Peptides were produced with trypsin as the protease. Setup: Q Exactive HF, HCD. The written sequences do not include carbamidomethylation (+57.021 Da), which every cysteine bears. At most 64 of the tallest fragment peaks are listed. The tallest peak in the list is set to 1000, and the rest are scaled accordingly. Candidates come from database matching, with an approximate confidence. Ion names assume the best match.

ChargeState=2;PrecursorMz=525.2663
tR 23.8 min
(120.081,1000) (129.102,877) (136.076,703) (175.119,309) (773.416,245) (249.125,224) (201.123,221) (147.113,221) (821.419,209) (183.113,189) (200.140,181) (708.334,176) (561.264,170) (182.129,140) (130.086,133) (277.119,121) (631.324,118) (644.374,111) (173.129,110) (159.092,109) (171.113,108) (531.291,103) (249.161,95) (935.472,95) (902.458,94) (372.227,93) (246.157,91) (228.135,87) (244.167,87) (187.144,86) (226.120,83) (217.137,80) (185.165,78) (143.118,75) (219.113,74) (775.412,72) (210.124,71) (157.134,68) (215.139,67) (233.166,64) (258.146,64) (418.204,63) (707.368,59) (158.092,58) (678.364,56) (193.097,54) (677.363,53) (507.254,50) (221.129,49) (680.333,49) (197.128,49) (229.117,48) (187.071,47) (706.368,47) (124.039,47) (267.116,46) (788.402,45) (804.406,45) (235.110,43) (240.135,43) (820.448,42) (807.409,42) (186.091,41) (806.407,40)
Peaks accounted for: 175.12 -> y1; 418.20 -> y3; 531.29 -> y4; 644.37 -> y5; 773.42 -> y6; 902.46 -> y7; 277.12 -> b2; 158.09 -> y1-NH3; 249.13 -> a2; 120.08 -> immonium F
Sequence: FEELINER
Estimated probability: 98%
Elemental formula: C46H72N12O16
Precursor error: -0.8 ppm
Intensity explained: 28%
Bond coverage: 6 of 7